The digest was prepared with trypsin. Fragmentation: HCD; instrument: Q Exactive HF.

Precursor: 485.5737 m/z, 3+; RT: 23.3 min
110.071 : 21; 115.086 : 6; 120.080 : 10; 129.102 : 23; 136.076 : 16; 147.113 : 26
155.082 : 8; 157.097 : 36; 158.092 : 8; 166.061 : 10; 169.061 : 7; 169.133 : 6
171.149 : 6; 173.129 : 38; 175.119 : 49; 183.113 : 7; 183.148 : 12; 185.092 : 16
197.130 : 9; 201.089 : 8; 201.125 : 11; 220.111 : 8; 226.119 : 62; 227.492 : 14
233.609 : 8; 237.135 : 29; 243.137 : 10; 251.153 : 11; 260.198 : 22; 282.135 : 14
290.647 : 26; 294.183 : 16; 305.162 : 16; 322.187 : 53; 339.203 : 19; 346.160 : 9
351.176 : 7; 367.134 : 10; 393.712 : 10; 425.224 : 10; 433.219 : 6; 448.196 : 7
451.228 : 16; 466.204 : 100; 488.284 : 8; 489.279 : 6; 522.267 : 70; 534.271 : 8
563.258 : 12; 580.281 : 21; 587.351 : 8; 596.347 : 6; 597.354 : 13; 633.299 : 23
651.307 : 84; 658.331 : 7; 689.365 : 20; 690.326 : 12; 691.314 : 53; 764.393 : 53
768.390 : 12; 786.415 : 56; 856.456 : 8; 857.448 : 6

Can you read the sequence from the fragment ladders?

The precursor has m/z 485.5737 and charge 3+, which gives a neutral mass of 1453.699 Da.

y ions in order from the C-terminus, measured from water plus a proton (19.018):
y1 175.119: +156.101 = R
y2 322.187: +147.068 = F
y3 451.228: +129.041 = E
y4 522.267: +71.039 = A
y5 651.307: +129.040 = E
y6 764.393: +113.086 = L/I
Whole peptide (MH+) minus the last y ion: 690.31 = a gap (residues unknown)

The b ions, taken from the N-terminus, build up from a proton (1.007):
b2 237.135: +236.128 = a gap that could be H + V
b3 351.176: +114.041 = N
b4 466.204: +115.028 = D
b5 563.258: +97.054 = P
b6 691.314: +128.056 = Q

That gives [236.128]NDPQLEAEFR; these steps do not settle the rest. Any L could be I.

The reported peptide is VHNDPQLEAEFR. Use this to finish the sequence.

- VH: calculated 236.127, observed 236.128
Its calculated mass is 1453.695 Da, and the precursor gives 1453.699.

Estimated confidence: 99%
Peak annotations: 110.07 [immonium H] | 120.08 [immonium F] | 158.09 [y1-NH3] | 175.12 [y1] | 201.09 [int EA] | 226.12 [y3++] | 233.61 [b4++] | 237.14 [b2] | 282.14 [b5++] | 305.16 [y2-NH3] | 322.19 [y2] | 339.20 [int PQL] | 346.16 [b6++] | 351.18 [b3] | 367.13 [int HND] | 433.22 [y3-H2O] | 448.20 [b4-H2O] | 451.23 [y3] | 466.20 [b4] | 522.27 [y4] | 563.26 [b5] | 633.30 [y5-H2O] | 651.31 [y5] | 691.31 [b6] | 764.39 [y6]